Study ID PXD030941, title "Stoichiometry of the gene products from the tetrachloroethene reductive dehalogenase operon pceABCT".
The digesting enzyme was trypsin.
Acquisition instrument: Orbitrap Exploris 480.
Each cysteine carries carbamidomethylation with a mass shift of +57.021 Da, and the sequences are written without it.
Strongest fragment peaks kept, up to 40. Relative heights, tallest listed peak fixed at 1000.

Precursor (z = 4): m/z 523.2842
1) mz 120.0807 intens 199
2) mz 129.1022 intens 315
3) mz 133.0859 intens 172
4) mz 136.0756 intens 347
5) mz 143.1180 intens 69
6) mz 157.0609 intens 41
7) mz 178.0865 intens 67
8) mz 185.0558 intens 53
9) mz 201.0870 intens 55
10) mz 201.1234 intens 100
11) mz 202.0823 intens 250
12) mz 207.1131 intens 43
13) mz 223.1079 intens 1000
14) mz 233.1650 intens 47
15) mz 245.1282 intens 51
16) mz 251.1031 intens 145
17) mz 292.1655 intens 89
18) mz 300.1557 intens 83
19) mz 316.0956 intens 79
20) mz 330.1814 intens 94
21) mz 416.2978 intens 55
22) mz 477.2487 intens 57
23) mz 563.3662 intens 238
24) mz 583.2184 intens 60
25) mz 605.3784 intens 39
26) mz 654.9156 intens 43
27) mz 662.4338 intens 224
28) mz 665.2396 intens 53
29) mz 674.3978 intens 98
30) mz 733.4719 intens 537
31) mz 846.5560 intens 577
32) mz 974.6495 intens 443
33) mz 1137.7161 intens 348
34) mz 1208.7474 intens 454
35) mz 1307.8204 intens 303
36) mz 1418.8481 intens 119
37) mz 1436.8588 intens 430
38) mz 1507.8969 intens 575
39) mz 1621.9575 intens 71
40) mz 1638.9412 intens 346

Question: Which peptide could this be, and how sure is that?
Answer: SYSNMAEVAYKIAVFLRK - 99%

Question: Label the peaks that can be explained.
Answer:
120.0807  imm F
129.1022  y1-H2O
136.0756  imm Y
201.0870  int(AE)
202.0823  int(SN)
223.1079  a2
251.1031  b2
292.1655  int(YK)
300.1557  int(AEV)
416.2978  y3
563.3662  y4
583.2184  b5
662.4338  y5
733.4719  y6
846.5560  y7
974.6495  y8
1137.7161  y9
1208.7474  y10
1307.8204  y11
1418.8481  y12-H2O
1436.8588  y12
1507.8969  y13
1638.9412  y14

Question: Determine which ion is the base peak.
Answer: It is a2 at m/z 223.1079: the first 2 residues (SY), charge 1+, minus CO.

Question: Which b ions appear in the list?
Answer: b2 and b5.

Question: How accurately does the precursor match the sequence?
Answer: The expected m/z is 523.2830, making the error +2.2 ppm.

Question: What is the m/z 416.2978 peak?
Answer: m/z 416.2978 is due to y3, that is, the last 3 residues (LRK), charge 1+.